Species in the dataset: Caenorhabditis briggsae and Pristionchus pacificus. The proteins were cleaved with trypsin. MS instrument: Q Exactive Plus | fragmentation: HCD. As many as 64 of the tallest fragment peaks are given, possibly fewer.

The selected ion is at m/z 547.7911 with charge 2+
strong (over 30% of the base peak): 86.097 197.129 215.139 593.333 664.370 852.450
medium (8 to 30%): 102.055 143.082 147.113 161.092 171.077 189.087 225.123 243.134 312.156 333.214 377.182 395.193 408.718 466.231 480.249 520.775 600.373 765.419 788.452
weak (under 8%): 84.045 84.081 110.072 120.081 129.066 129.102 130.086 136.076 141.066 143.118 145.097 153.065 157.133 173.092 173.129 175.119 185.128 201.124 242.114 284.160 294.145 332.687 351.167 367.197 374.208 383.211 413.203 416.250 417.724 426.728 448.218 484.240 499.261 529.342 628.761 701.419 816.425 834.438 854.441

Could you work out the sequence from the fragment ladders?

Since the precursor at m/z 547.7911 has charge 2+, its neutral mass is 1093.568 Da.

y series from the C-terminal end, starting value H2O + H+ (19.018):
y1 147.113: +128.095 = K
y3 333.214: +186.101 = possibly S + V
y4 480.249: +147.035 = M(+15.99)
y5 593.333: +113.084 = L/I
y6 664.370: +71.037 = A
y7 765.419: +101.049 = T
y8 852.450: +87.031 = S
Spacing between the final y ion and MH+: 242.12 = possibly E + L/I, or K + N

From these steps alone: {242.12}STALM[Oxidation]{186.101}K. Read L as L or I.

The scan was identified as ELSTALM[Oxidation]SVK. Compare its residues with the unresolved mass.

EL accounts for the 242.12 gap (calc. 242.127).
SV accounts for the 186.101 gap (calc. 186.100).
Calculated mass 1093.569 Da; observed 1093.568 Da.

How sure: almost certain, 99%
Peak identities:
E-H2O immonium 84.045
K-NH3 immonium 84.081
L/I immonium 86.097
a1 102.055
y1-H2O 129.102
y1-NH3 130.086
TA-CO internal 145.097
y1 147.113
AL-CO internal 157.133
ST-CO internal 161.092
ST-H2O internal 171.077
TA internal 173.092
LS-CO internal 173.129
AL internal 185.128
ST internal 189.087
LS internal 201.124
a2 215.139
b2-H2O 225.123
b2 243.134
b3-H2O 312.156
y6++ 332.687
y3 333.214
y7-H2O++ 374.208
y7++ 383.211
b4-H2O 413.203
y4-CH4SO 416.250
y8-H2O++ 417.724
y8++ 426.728
y4 480.249
b5-H2O 484.240
y5 593.333
y6-CH4SO 600.373
y6 664.370
y7-CH4SO 701.419
y7 765.419
y8-CH4SO 788.452
y8-H2O 834.438
y8 852.450